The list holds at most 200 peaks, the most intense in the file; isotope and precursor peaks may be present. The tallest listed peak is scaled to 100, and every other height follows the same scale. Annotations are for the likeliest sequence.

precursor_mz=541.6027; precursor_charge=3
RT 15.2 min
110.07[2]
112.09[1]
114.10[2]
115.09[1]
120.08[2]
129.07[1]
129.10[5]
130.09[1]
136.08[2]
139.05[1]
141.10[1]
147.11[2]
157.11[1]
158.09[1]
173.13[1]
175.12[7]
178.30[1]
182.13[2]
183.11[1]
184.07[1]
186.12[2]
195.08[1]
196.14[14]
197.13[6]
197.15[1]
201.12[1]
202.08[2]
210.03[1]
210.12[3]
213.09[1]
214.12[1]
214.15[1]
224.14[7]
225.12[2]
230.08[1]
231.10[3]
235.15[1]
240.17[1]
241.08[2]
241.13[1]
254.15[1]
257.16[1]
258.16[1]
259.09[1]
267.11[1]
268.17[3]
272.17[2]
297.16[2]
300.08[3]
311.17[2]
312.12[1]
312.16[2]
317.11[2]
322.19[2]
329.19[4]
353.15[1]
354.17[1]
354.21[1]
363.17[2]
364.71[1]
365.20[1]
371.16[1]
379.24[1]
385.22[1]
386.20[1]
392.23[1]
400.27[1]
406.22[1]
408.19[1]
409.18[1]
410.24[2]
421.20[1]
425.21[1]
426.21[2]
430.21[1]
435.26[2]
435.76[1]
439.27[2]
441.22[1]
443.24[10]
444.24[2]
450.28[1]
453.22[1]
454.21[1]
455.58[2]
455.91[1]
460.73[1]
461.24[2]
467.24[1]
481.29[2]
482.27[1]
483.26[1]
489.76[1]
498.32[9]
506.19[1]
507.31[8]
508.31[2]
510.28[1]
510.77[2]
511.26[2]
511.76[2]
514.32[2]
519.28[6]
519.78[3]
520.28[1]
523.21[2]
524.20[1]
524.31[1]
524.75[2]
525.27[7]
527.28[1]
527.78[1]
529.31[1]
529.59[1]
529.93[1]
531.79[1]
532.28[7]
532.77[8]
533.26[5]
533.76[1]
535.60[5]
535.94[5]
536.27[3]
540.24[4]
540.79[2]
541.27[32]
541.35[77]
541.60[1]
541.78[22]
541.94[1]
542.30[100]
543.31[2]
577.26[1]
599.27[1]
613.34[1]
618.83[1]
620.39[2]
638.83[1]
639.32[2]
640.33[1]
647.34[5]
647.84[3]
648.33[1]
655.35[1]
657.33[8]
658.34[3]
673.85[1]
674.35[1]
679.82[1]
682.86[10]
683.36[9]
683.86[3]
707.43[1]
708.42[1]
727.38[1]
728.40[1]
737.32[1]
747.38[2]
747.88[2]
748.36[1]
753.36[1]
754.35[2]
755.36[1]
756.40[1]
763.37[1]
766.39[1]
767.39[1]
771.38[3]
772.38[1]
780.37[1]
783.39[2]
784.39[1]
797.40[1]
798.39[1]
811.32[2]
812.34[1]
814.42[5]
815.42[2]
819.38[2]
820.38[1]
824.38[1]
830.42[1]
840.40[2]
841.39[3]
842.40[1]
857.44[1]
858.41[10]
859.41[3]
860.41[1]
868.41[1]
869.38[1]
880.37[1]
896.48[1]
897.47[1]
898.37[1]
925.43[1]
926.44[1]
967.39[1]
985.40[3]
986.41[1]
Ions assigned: immonium R-NH3 (112.09); immonium F (120.08); y1-H2O (157.11); y1-NH3 (158.09); y1 (175.12); a2 (231.10); b2-H2O (241.08); y4++ (254.15); b2 (259.09); b3-H2O (312.12); y6++ (354.21); y3 (450.28); y14+++ (455.58); y14+++ 13C (455.91); y4 (507.31); y4 13C (508.31); prec-H2O+++ (535.60); prec-H2O+++ 13C (535.94); prec-H2O+++ 13C2 (536.27); prec+++ (541.60); prec+++ 13C (541.94); y12++ (618.83); y5 (620.39); y13-NH3++ (638.83); y13++ (647.34); y13++ 13C (647.84); y14-H2O++ (673.85); y14-NH3++ (674.35); y14++ (682.86); y14++ 13C (683.36); y14++ 13C2 (683.86); y6 (707.43); y6 13C (708.42); y15++ (747.38); y15++ 13C (747.88); b10-H2O (898.37); b11-H2O (985.40); b11-H2O 13C (986.41)
Proposed sequence: EEAGGRDGGSSLGFKR
Conf.: good, 90%
Close rivals: none found
Modified residues: none | Elemental formula: C66H107N23O25 | Calculated monoisotopic mass: 1621.7808 Da | Mass error: +3.3 ppm | Explained intensity: 15% | Bonds covered: 9 of 15 | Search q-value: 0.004 | Protein match: Insulin receptor (INSR, P06213) | Observed mass: 1621.786 Da

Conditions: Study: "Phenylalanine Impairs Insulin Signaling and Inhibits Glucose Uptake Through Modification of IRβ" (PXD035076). Sample origin: Homo sapiens. The study asks whether phenylalanine impairs insulin signalling by modifying the insulin receptor. FLAG-tagged insulin receptor was expressed in HepG2 cells grown without or with methyl-phenylalanine, immunoprecipitated and analysed by LC-MS/MS to detect phenylalanylation of lysine 1057/1079 of the receptor beta chain. FLAG-tagged insulin receptor expressed in HepG2 cells, anti-FLAG magnetic bead pulldown, on-bead trypsin digestion; data-dependent LC-MS/MS on Orbitrap Fusion Lumos with HCD, compared against synthetic standard peptides. Conditions of this sample: strain: HepG2; material: cells; genotype: ectopic expression of FLAG-tagged insulin receptor; extract: anti-FLAG immunoprecipitation of insulin receptor, on-bead trypsin digest. Enzyme used for proteolysis: trypsin. The instrument in this experiment was Orbitrap Fusion Lumos; ions were fragmented by HCD.